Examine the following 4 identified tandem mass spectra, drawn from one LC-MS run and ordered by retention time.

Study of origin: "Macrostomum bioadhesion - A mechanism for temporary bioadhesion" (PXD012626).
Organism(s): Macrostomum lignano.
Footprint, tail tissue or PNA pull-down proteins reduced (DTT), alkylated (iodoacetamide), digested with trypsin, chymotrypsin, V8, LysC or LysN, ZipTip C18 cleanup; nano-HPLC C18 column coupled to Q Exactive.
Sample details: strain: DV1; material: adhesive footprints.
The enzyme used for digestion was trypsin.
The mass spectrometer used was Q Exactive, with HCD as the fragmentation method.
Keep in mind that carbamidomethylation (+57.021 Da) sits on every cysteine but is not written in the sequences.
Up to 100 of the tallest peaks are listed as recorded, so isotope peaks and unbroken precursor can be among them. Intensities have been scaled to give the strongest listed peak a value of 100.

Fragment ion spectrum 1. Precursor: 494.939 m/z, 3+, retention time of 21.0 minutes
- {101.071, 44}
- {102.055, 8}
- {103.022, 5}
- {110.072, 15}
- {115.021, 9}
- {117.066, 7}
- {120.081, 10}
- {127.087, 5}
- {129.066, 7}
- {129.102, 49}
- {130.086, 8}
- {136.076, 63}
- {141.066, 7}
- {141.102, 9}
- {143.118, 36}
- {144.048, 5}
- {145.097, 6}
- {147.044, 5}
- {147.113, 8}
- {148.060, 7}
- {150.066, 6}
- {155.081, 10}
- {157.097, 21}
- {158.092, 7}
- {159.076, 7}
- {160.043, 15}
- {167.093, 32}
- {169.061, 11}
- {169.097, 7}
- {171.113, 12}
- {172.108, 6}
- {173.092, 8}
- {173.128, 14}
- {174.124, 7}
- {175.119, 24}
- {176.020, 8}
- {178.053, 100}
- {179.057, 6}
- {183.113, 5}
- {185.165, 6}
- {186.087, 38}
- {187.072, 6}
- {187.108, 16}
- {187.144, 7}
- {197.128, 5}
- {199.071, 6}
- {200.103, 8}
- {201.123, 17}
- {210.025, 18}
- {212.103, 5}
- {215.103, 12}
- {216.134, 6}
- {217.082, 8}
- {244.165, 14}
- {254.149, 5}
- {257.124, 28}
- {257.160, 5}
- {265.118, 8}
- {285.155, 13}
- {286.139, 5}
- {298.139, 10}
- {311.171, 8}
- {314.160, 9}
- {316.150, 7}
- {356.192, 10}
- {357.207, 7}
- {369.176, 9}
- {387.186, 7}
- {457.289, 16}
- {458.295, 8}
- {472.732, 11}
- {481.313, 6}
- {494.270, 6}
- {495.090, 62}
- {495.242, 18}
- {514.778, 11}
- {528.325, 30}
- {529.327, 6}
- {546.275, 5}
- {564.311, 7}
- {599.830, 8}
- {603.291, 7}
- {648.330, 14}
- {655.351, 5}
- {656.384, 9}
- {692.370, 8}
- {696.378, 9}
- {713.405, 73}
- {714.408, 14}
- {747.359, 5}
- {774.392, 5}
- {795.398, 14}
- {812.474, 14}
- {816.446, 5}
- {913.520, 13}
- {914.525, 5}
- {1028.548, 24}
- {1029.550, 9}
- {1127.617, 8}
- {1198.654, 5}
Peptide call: VGQAVDTVGQAGRPK (99%)
Modifications: none
Elemental formula: C62H107N21O21
Theoretical neutral mass: 1481.7950 Da
Neutral mass: 1481.795 Da
Residues the ladder does not order: G12-R13
Explained peaks:
713.405 y7+
129.102 a2+
101.071 imm. Q
528.325 y5+
257.124 int. GQA
1028.548 y10+
157.097 b2+
457.289 y4+
812.474 y8+
714.408 y7+ isotope
244.165 y2+
913.520 y9+
285.155 b3+
514.778 y10++
356.192 b4+
298.139 int. VDT-H2O
656.384 y6+
696.378 y7-NH3+
1029.550 y10+ isotope
147.113 y1+
130.086 y1-NH3+
692.370 y14++
599.830 y12++
458.295 y4+ isotope
1127.617 y11+
357.207 y7++
387.186 int. AVDT
564.311 y11++
316.150 int. VDT
529.327 y5+ isotope
257.160 a3+
286.139 int. AVD
914.525 y9+ isotope
655.351 y13-NH3++
1198.654 y12+

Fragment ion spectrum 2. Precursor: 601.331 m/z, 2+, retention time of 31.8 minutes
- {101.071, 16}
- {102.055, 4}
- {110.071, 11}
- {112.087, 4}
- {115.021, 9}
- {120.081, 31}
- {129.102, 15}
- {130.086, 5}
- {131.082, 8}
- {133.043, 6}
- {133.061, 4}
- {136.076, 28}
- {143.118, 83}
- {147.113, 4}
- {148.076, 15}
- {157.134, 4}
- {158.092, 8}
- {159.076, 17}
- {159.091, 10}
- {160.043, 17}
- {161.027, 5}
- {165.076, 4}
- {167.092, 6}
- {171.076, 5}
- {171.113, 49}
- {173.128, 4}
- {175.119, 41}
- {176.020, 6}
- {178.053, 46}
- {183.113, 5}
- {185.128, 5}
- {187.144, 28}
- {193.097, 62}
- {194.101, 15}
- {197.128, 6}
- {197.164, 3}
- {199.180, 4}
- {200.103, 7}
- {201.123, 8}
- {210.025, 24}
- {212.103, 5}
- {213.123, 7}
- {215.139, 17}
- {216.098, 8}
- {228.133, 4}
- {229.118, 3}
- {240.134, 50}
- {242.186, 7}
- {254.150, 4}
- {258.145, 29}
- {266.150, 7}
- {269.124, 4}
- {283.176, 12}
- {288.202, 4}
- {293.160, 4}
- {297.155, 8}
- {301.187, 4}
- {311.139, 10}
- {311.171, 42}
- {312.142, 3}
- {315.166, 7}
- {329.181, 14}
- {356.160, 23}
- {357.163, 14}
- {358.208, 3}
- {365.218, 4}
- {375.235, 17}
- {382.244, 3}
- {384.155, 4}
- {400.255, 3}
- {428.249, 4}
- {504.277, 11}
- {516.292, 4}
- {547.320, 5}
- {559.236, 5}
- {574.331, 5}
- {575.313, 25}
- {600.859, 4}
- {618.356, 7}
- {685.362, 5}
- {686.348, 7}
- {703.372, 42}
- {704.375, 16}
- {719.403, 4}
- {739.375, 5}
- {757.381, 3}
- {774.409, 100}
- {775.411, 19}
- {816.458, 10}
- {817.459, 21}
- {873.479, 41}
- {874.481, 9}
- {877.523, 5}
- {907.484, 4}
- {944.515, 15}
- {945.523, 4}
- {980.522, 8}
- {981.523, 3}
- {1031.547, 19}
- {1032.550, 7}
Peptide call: GLSAVAQAESLR (99%)
Modifications: none
Elemental formula: C50H88N16O18
Theoretical neutral mass: 1200.6463 Da
Neutral mass: 1200.647 Da
Residues the ladder does not order: G1-L2
Explained peaks:
774.409 y7+
143.118 a2+
240.134 b3-H2O+
171.113 b2+
703.372 y6+
311.171 b4-H2O+
873.479 y8+
175.119 y1+
258.145 b3+
575.313 y5+
1031.547 y10+
775.411 y7+ isotope
375.235 y3+
159.076 int. SA
704.375 y6+ isotope
101.071 imm. Q
944.515 y9+
329.181 b4+
504.277 y4+
874.481 y8+ isotope
201.123 int. LS
131.082 int. SA-CO
158.092 y1-NH3+
200.103 int. AQ
686.348 y6-NH3+
1032.550 y10+ isotope
685.362 y6-H2O+
183.113 int. LS-H2O
288.202 y2+
301.187 a4+
428.249 b5+
102.055 imm. E
945.523 y9+ isotope
112.087 imm. R-NH3
173.128 int. LS-CO
358.208 y3-NH3+
400.255 a5+
757.381 y7-NH3+

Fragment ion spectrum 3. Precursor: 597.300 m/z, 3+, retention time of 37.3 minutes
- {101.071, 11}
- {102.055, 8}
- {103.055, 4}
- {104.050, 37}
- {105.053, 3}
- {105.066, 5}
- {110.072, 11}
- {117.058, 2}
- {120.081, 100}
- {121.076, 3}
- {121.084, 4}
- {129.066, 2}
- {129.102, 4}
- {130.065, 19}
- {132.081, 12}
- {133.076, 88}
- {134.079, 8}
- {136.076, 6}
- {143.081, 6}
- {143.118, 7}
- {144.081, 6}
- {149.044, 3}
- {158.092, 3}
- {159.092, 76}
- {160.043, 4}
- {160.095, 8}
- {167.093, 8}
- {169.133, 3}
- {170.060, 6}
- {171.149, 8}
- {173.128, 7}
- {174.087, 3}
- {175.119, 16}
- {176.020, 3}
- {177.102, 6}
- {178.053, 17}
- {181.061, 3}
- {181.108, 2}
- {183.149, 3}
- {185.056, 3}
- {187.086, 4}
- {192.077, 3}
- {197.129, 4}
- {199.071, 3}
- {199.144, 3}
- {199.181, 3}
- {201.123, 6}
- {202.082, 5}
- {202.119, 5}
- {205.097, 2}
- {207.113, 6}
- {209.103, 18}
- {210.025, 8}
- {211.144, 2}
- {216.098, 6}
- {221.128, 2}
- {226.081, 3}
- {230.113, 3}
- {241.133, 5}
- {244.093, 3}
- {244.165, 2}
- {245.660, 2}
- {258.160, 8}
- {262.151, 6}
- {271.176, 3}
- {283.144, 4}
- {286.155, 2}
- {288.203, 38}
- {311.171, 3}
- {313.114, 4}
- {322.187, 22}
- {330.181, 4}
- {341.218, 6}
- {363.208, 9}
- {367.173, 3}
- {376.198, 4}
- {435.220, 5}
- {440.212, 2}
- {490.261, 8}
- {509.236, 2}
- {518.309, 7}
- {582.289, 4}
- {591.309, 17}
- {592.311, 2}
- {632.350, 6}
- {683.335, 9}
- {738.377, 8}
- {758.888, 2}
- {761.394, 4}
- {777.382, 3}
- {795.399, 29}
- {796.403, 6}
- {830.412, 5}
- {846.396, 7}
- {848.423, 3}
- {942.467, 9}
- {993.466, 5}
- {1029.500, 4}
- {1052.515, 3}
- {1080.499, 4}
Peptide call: AHLPVNESFGFTSDLR (99%)
Modifications: none
Elemental formula: C80H120N22O25
Theoretical neutral mass: 1788.8795 Da
Neutral mass: 1788.878 Da
Residues the ladder does not order: A1-H2, P4-V5
Explained peaks:
120.081 imm. F
288.203 y2+
795.399 y7+
322.187 b3+
209.103 b2+
591.309 y5+
175.119 y1+
110.072 imm. H
942.467 y8+
738.377 y6+
490.261 y4+
102.055 imm. E
518.309 b5+
796.403 y7+ isotope
632.350 b6+
202.119 y3++
830.412 b8-H2O+
761.394 b7+
121.084 imm. F isotope
1029.500 y9+
848.423 b8+
311.171 int. PVN
1052.515 b10+
271.176 y2-NH3+
158.092 y1-NH3+
777.382 y7-H2O+
440.212 int. PVNE
592.311 y5+ isotope
181.108 a2+

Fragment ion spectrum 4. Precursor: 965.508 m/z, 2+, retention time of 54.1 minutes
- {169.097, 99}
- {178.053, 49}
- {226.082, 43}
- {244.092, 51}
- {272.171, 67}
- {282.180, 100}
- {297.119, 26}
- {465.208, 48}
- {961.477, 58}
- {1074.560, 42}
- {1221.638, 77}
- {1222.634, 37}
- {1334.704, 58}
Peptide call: ENAPAIIFIDEVDAIATK (90%)
Modifications: none
Elemental formula: C87H140N20O29
Theoretical neutral mass: 1929.0095 Da
Neutral mass: 1929.001 Da
Residues the ladder does not order: E1-N2, A3-I6, D10-K18
Explained peaks:
282.180 int. PAI
169.097 int. AP
1221.638 y11+
961.477 y9+
1334.704 y12+
244.092 b2+
465.208 b5-H2O+
226.082 b2-H2O+
1074.560 y10+
1222.634 y11+ isotope
297.119 b3-H2O+